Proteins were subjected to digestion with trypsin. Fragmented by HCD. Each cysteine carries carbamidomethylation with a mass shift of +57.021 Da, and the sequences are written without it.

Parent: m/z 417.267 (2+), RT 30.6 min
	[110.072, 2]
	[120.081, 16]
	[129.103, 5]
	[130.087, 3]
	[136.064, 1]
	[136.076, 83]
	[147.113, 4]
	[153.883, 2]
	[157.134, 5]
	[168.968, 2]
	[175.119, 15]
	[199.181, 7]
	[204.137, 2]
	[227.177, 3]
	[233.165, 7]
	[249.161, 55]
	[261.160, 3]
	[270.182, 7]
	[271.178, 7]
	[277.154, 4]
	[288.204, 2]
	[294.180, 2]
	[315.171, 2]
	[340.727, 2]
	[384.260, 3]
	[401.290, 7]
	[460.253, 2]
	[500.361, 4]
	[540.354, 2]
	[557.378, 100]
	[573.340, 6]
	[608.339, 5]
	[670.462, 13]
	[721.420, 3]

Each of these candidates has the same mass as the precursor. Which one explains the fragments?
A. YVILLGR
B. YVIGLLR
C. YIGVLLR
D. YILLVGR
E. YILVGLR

C, YIGVLLR. Matched b and y ions: 2 for A, 4 for B, 7 for C, 4 for D and 5 for E.

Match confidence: 99%
Annotation: 136.08: imm Y, 175.12: y1, 199.18: internal LL-CO, 227.18: internal LL, 249.16: a2, 270.18: internal IGV, 271.18: y2-NH3, 277.15: b2, 288.20: y2, 384.26: y3-NH3, 401.29: y3, 500.36: y4, 540.35: y5-NH3, 557.38: y5, 670.46: y6